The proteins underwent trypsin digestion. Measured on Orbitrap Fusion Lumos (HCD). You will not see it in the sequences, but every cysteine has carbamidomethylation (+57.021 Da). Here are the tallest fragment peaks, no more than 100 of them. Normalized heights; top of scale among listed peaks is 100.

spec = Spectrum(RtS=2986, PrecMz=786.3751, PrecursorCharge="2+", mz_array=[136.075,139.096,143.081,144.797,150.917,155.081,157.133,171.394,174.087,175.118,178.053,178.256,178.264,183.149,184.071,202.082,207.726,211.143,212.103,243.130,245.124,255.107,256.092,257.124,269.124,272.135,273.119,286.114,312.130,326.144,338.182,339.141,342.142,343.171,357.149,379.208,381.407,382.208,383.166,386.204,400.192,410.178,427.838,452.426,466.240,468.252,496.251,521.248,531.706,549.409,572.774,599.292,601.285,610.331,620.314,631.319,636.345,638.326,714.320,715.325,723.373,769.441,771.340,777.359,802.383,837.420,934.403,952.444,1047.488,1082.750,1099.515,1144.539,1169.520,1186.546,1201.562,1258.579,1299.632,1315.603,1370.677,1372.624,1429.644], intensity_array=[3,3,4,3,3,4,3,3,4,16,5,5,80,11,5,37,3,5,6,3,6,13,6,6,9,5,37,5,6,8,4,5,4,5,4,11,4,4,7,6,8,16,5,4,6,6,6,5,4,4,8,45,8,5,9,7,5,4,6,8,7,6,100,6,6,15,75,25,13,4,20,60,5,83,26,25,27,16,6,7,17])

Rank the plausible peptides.
1. NSAISFDNSGIQYR - 0.99

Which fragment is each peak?
136.075 is imm(Y), 174.087 is a_2, 175.118 is y_1, 184.071 is b_2-H2O, 202.082 is b_2, 245.124 is a_3, 255.107 is b_3-H2O, 256.092 is b_3-NH3, 273.119 is b_3, 338.182 is y_2, 386.204 is b_4, 466.240 is y_3, 636.345 is y_5, 723.373 is y_6, 837.420 is y_7, 952.444 is y_8, 1099.515 is y_9, 1169.520 is y_10-NH3, 1186.546 is y_10, 1299.632 is y_11, 1370.677 is y_12

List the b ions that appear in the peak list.
b2, b3 and b4.

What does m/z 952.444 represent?
The peak at m/z 952.444 is assigned to y_8, which represents the last 8 residues (DNSGIQYR), charge 1+.

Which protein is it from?
Gamma-aminobutyric acid type A receptor subunit beta3 (GABRB3, A0A2I3MM58, Papio anubis), residues 446 to 459.